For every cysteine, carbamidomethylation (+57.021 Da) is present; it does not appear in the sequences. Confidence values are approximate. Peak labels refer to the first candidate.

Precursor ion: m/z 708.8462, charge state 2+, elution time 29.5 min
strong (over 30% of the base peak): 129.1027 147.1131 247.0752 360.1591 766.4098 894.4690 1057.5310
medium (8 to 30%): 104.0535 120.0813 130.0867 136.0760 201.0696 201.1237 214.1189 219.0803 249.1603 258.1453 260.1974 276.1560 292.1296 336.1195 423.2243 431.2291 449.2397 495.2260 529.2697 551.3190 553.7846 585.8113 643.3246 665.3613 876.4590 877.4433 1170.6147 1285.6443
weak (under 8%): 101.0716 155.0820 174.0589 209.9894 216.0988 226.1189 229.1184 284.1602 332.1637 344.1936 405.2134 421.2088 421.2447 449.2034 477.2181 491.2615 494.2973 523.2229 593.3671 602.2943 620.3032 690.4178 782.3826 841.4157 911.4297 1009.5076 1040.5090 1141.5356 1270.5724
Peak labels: [(147.1131, "y1"), (276.1560, "y2"), (423.2243, "y3"), (551.3190, "y4"), (665.3613, "y5"), (766.4098, "y6"), (894.4690, "y7"), (1057.5310, "y8"), (529.2697, "y8^2+"), (1170.6147, "y9"), (585.8113, "y9^2+"), (1285.6443, "y10"), (643.3246, "y10^2+"), (247.0752, "b2"), (360.1591, "b3"), (523.2229, "b4"), (1141.5356, "b9"), (1270.5724, "b10"), (129.1027, "y1-H2O"), (130.0867, "y1-NH3"), (258.1453, "y2-H2O"), (405.2134, "y3-H2O"), (876.4590, "y7-H2O"), (877.4433, "y7-NH3"), (1040.5090, "y8-NH3"), (219.0803, "a2"), (332.1637, "a3"), (495.2260, "a4"), (201.1237, "internal-DL-CO"), (216.0988, "internal-TN"), (229.1184, "internal-DL"), (292.1296, "internal-YQ"), (344.1936, "internal-TNK"), (491.2615, "internal-TNKF"), (101.0716, "imm(Q)"), (104.0535, "imm(M)"), (120.0813, "imm(F)"), (136.0760, "imm(Y)")]
Best match: MDLYQTNKFEK - secure
Modified residues: none
Formula: C63H97N15O20S
Calculated monoisotopic mass: 1415.6755 Da
Precursor error: +1.7 ppm
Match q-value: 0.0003
From protein: ZP domain-containing protein-like (LOC116286477, A0A6P8H8V9)
Residues: 177-187
Measured neutral mass: 1415.678 Da
Peptide ends: one end was not made by the enzyme
Order not shown by the fragments: none

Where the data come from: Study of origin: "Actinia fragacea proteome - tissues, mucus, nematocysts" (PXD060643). Source species: Actinia fragacea. Experimental condition: extract: SDT buffer protein extract, trypsin digest. Proteins were subjected to digestion with trypsin. Instrument: Q Exactive HF (fragmentation by HCD).